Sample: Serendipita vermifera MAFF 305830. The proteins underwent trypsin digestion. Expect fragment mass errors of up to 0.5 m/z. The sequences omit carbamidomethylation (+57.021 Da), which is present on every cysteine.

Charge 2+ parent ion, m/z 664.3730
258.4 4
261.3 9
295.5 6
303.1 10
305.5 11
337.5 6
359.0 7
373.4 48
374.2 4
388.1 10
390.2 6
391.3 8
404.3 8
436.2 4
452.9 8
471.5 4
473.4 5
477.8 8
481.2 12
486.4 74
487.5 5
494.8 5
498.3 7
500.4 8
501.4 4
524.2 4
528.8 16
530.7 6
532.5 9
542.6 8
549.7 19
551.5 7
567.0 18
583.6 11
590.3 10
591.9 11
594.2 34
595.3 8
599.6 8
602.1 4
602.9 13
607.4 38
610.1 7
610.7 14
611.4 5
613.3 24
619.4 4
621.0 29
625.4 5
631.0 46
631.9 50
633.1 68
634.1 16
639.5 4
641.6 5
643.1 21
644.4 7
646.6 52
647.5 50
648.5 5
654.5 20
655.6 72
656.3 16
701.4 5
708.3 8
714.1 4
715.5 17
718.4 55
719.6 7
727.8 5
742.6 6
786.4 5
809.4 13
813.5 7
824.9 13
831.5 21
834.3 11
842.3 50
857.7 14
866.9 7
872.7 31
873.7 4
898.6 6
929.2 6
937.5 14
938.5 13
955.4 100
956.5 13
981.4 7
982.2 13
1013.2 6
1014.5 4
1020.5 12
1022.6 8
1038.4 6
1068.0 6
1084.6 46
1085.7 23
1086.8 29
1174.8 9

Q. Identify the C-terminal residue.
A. Arginine [R].

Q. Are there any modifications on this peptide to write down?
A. No modifications to list.

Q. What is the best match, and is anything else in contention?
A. VASAAAAATQLPTR
Conf.: 99%

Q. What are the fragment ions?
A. y3 at 373.4, y3 13C at 374.2, y4 at 486.4, y4 13C at 487.5, b7-H2O at 524.2, b8 at 613.3, prec-H2O^2 at 655.6, y6 at 715.5, y7 at 786.4, b10 at 842.3, y8 at 857.7, b11-H2O at 937.5, b11 at 955.4, b11 13C at 956.5

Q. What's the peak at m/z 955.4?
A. m/z 955.4 is identified as b11, representing the first 11 residues (VASAAAAATQL), charge 1+.

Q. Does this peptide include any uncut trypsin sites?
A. Missed cleavages: none.